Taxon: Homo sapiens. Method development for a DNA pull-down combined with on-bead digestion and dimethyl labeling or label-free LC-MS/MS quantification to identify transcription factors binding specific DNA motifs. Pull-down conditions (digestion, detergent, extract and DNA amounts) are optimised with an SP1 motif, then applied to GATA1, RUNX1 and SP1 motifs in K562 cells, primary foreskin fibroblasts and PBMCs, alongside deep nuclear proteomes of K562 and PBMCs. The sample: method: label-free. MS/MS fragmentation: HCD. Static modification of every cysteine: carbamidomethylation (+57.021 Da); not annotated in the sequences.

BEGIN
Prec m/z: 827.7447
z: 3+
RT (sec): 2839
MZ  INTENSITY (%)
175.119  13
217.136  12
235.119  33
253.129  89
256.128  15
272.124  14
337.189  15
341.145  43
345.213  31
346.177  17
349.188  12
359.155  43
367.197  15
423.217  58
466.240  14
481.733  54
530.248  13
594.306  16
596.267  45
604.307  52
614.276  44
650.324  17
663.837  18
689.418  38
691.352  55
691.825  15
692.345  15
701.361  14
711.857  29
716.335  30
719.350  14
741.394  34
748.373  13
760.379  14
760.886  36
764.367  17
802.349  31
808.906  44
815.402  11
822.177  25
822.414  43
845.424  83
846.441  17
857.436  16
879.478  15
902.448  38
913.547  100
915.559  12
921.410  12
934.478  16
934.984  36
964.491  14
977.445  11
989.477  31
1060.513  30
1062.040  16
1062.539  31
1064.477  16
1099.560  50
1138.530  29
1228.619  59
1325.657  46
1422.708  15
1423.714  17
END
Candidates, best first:
  EAASPGTPGPPPPPPAASGPGPGAAAAPH: 99%
Modified residues: none; Calculated monoisotopic mass: 2480.2084 Da; From protein: Krueppel-like factor 16 (KLF16, Q9BXK1); Location: 49-77; Measured neutral mass: 2480.212 Da; Order not shown by the fragments: E1-A3, P5-T7, P8-G9, P14-A16, P22-A24, P28-H29
Assigned peaks: 253.129 y2 | 466.240 y5 | 691.352 y8 | 346.177 y8^2 | 748.373 y9 | 845.424 y10 | 423.217 y10^2 | 902.448 y11 | 989.477 y12 | 1060.513 y13 | 1325.657 y16 | 1422.708 y17 | 711.857 y17^2 | 760.379 y18^2 | 808.906 y19^2 | 857.436 y20^2 | 934.478 y22^2 | 1062.040 y25^2 | 272.124 b3 | 359.155 b4 | 614.276 b7 | 235.119 y2-H2O | 341.145 b4-H2O | 596.267 b7-H2O | 256.128 ASP internal | 337.189 PPAA internal | 349.188 PGPP internal | 934.984 y22^2+i | 1062.539 y25^2+i | 1423.714 y17+i